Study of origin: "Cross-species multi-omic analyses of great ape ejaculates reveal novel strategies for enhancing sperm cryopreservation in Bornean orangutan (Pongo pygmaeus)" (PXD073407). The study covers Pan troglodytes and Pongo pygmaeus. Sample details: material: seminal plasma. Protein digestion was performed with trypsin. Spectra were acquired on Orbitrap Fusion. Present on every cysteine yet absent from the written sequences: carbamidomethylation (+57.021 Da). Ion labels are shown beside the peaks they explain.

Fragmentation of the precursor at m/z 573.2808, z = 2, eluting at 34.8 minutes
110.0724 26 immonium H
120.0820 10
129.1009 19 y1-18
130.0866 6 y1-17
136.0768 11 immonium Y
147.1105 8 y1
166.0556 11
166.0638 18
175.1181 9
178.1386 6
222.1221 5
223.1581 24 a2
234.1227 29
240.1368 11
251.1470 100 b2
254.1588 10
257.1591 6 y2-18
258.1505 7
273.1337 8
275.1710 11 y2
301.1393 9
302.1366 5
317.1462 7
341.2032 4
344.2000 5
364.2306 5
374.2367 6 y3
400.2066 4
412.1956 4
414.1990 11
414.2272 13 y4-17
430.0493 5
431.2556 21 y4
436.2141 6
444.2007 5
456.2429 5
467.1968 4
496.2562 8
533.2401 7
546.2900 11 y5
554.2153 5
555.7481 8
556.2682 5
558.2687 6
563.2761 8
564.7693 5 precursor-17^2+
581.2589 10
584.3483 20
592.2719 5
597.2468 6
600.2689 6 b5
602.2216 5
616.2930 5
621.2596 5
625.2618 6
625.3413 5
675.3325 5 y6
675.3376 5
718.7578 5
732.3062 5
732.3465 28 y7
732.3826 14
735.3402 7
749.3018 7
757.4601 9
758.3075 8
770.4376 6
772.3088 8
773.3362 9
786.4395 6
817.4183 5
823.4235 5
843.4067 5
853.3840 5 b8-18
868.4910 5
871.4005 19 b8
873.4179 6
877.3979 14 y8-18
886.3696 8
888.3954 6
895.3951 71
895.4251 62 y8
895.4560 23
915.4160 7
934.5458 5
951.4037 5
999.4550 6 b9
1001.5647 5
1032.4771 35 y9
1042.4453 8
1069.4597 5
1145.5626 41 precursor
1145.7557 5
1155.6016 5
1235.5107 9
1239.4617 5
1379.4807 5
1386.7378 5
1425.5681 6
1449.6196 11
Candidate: LHYGEN[Deamidated]GVQK, firm, 98%
Backbone bonds with an ion: 9 of 9
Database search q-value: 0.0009
Observed mass: 1144.547 Da